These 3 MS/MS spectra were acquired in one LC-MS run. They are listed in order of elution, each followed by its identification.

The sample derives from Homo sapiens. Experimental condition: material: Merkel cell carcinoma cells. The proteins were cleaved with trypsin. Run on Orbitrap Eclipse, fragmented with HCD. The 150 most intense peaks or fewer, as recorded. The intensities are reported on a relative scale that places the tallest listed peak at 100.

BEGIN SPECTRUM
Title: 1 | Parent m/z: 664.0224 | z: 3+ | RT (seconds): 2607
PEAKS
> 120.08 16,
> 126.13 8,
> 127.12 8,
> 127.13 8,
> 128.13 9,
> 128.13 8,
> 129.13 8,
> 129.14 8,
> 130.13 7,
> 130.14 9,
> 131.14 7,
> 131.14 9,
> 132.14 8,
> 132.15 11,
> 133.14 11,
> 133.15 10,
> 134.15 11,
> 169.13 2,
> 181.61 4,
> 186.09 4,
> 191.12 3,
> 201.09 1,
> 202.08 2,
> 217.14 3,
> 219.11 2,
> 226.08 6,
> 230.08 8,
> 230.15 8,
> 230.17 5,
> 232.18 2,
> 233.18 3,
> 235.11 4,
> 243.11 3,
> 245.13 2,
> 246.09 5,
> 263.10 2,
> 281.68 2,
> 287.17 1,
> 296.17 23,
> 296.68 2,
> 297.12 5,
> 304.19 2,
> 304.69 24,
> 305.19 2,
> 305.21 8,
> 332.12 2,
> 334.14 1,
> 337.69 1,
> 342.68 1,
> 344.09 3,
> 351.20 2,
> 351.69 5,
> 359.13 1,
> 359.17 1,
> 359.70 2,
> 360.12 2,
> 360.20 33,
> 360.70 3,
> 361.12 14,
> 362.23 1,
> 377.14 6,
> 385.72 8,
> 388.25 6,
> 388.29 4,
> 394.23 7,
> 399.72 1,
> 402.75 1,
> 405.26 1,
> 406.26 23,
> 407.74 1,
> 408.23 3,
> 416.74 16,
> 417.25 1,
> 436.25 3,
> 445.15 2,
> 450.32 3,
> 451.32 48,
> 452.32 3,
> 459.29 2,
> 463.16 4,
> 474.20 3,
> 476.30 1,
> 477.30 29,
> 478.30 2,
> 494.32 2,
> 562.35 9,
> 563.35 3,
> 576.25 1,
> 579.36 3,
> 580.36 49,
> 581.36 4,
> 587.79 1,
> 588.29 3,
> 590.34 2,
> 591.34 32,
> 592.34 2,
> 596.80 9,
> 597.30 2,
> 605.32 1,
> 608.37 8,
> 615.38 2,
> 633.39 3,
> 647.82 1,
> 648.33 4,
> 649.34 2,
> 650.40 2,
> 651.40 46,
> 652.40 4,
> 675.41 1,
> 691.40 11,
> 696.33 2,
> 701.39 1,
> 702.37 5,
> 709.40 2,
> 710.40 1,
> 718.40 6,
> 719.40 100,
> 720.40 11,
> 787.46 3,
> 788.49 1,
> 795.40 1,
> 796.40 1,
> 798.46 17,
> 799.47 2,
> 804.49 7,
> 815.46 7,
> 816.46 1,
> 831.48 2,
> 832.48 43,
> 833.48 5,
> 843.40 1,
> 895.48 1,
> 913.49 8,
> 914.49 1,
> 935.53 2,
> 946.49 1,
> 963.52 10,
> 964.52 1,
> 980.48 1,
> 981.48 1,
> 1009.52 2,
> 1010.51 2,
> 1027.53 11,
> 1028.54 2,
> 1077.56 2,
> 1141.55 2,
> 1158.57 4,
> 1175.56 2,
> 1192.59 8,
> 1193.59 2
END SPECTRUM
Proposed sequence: (+304.21)-TANQLMNDFAEK(+304.21) (confident, 99%)
Modified residues: a TMTpro tag on the N-terminus and a TMTpro tag on K12
Backbone bonds with an ion: 11 of 11
Neutral mass: 1989.045 Da
Fragment assignments: 451.32: y1; 580.36: y2; 651.40: y3; 798.46: y4; 913.49: y5; 1027.53: y6; 1158.57: y7; 406.26: b1; 477.30: b2; 591.34: b3; 719.40: b4; 832.48: b5; 963.52: b6; 1077.56: b7; 1192.59: b8; 562.35: y2-H2O; 281.68: y2-H2O^2+; 633.39: y3-H2O; 895.48: y5-H2O; 1009.52: y6-H2O; 1010.51: y6-NH3; 1141.55: y7-NH3; 459.29: b2-H2O; 701.39: b4-H2O; 702.37: b4-NH3; 815.46: b5-NH3; 946.49: b6-NH3; 1175.56: b8-NH3; 691.40: a4; 804.49: a5; 935.53: a6; 186.09: internal AN; 191.12: internal FA-CO; 201.09: internal AE; 202.08: internal ND-CO; 217.14: internal LM-CO; 219.11: internal FA; 230.08: internal ND; 235.11: internal DF-CO; 243.11: internal NQ; 245.13: internal LM; 246.09: internal MN; 263.10: internal DF; 334.14: internal DFA; 359.17: internal LMN; 361.12: internal MND; 377.14: internal NDF; 474.20: internal LMND; 120.08: Imm-F; 305.21: cleaved tag; 126.13: tag reporter; 127.12: tag reporter; 127.13: tag reporter; 128.13: tag reporter; 128.13: tag reporter; 129.13: tag reporter; 129.14: tag reporter; 130.13: tag reporter; 130.14: tag reporter; 131.14: tag reporter; 131.14: tag reporter; 132.14: tag reporter; 132.15: tag reporter; 133.14: tag reporter; 133.15: tag reporter; 134.15: tag reporter; 452.32: y1 13C; 478.30: b2 13C; 581.36: y2 13C; 592.34: b3 13C; 652.40: y3 13C; 720.40: b4 13C; 799.47: y4 13C; 816.46: b5-NH3 13C; 833.48: b5 13C; 914.49: y5 13C; 964.52: b6 13C; 1028.54: y6 13C; 1193.59: b8 13C
Probable co-eluting peptide: (+304.21)-MPDFGQVTVEEK(+304.21), 3+, precursor 663.36. Ions: 648.33: b3; 709.40: y3; 795.40: b4; 980.48: b6

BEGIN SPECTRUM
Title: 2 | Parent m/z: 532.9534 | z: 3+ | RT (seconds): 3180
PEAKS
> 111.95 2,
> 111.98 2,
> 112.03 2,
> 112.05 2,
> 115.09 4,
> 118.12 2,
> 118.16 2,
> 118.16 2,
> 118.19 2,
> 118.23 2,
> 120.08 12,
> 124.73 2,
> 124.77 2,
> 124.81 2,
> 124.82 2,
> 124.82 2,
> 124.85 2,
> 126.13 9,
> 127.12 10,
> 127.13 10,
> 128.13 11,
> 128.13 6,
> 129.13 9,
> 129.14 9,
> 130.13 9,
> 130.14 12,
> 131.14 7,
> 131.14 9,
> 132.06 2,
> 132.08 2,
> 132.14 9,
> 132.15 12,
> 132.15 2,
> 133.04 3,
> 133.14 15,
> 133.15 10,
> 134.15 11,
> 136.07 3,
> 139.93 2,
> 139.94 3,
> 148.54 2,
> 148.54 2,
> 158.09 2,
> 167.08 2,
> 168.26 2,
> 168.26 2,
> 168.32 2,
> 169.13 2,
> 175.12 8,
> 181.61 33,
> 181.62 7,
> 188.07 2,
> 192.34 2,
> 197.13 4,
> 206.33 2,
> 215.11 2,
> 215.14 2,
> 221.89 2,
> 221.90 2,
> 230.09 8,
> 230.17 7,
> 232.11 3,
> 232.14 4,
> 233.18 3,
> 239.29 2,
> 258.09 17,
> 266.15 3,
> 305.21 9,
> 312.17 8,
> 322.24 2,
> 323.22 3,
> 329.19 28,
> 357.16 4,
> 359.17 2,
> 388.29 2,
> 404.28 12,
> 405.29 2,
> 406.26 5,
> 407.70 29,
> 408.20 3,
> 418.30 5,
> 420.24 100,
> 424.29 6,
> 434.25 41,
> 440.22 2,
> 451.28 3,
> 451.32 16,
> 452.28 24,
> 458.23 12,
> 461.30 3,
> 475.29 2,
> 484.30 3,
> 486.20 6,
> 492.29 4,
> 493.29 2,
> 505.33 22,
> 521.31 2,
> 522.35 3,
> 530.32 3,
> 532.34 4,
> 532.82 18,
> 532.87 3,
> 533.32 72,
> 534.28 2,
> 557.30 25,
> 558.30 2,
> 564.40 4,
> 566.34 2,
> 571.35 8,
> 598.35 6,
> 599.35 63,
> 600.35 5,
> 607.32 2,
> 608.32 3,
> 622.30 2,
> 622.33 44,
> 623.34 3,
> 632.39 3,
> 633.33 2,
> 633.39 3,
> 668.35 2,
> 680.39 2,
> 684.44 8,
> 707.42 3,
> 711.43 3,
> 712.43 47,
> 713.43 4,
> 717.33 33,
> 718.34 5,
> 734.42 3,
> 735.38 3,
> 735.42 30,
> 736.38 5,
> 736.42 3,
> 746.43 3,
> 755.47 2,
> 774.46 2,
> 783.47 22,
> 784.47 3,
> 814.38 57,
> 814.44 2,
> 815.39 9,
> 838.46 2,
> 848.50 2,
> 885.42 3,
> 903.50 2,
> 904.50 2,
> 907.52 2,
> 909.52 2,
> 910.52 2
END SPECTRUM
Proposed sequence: (+304.21)-FFLAPC(+57.02)VEPGR (confident, 99%)
Modified residues: a TMTpro tag on the N-terminus and carbamidomethylation on C6
Backbone bonds with an ion: 10 of 10
Neutral mass: 1595.838 Da
Fragment assignments: 175.12: y1; 232.14: y2; 329.19: y3; 458.23: y4; 557.30: y5; 717.33: y6; 359.17: y6^2+; 814.38: y7; 407.70: y7^2+; 885.42: y8; 452.28: b1; 599.35: b2; 712.43: b3; 783.47: b4; 158.09: y1-NH3; 215.11: y2-NH3; 312.17: y3-NH3; 440.22: y4-H2O; 424.29: a1; 571.35: a2; 684.44: a3; 755.47: a4; 230.09: internal PC(+57.02)-CO; 258.09: internal PC(+57.02); 357.16: internal PC(+57.02)V; 486.20: internal PC(+57.02)VE; 120.08: Imm-F; 133.04: Imm-C(cam); 305.21: cleaved tag; 126.13: tag reporter; 127.12: tag reporter; 127.13: tag reporter; 128.13: tag reporter; 128.13: tag reporter; 129.13: tag reporter; 129.14: tag reporter; 130.13: tag reporter; 130.14: tag reporter; 131.14: tag reporter; 131.14: tag reporter; 132.14: tag reporter; 132.15: tag reporter; 132.15: tag reporter; 133.14: tag reporter; 133.15: tag reporter; 134.15: tag reporter; 408.20: y7^2+ 13C; 558.30: y5 13C; 600.35: b2 13C; 713.43: b3 13C; 718.34: y6 13C; 784.47: b4 13C; 815.39: y7 13C

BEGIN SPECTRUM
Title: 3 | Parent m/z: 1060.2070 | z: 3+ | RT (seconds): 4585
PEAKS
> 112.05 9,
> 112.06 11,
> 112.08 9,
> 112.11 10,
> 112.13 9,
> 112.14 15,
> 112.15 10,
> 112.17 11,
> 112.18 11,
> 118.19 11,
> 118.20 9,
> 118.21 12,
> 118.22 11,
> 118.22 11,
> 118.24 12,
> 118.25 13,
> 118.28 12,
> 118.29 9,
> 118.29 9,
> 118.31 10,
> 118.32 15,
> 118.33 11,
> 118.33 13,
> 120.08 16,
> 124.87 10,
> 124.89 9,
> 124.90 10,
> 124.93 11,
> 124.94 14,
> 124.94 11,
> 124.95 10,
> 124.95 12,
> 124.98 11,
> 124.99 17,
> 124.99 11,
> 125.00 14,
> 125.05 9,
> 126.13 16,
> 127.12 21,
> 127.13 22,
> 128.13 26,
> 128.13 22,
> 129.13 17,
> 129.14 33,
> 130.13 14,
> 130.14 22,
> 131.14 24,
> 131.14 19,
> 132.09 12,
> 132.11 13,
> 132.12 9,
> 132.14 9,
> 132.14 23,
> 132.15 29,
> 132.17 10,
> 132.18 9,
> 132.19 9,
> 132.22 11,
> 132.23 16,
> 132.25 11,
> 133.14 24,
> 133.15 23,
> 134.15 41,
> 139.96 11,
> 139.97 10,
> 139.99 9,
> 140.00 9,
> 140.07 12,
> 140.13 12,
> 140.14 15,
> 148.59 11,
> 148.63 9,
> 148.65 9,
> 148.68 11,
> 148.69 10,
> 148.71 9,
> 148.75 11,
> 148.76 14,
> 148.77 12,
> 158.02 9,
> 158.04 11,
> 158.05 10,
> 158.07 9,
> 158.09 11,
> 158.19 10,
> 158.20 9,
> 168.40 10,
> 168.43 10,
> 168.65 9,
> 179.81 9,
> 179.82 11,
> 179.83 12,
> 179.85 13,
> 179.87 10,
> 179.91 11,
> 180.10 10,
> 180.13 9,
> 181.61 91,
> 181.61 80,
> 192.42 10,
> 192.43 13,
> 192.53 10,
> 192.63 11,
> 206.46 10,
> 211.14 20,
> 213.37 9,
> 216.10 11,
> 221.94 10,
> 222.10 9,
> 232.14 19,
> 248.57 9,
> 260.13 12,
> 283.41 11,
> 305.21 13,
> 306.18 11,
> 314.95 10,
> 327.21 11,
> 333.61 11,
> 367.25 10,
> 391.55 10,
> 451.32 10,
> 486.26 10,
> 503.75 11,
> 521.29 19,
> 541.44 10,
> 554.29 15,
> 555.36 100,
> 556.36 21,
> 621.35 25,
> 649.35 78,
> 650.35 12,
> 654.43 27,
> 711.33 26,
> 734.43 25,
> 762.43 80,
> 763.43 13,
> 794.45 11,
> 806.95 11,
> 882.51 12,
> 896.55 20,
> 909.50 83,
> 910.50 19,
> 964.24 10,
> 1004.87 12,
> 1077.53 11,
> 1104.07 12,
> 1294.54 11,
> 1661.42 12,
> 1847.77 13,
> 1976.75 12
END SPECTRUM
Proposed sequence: (+304.21)-ESQIFPPTTGGAELM(+15.99)C(+57.02)QDLEVPLLGR (probable, 90%)
Modified residues: a TMTpro tag on the N-terminus, oxidation on M15 and carbamidomethylation on C16
Backbone bonds with an ion: 8 of 25
Neutral mass: 3177.599 Da
Fragment assignments: 232.14: y2; 555.36: y5; 654.43: y6; 896.55: y8; 521.29: b2; 649.35: b3; 762.43: b4; 909.50: b5; 158.09: y1-NH3; 621.35: a3; 734.43: a4; 216.10: internal TGG; 120.08: Imm-F; 305.21: cleaved tag; 126.13: tag reporter; 127.12: tag reporter; 127.13: tag reporter; 128.13: tag reporter; 128.13: tag reporter; 129.13: tag reporter; 129.14: tag reporter; 130.13: tag reporter; 130.14: tag reporter; 131.14: tag reporter; 131.14: tag reporter; 132.14: tag reporter; 132.14: tag reporter; 132.15: tag reporter; 133.14: tag reporter; 133.15: tag reporter; 134.15: tag reporter; 556.36: y5 13C; 650.35: b3 13C; 763.43: b4 13C; 910.50: b5 13C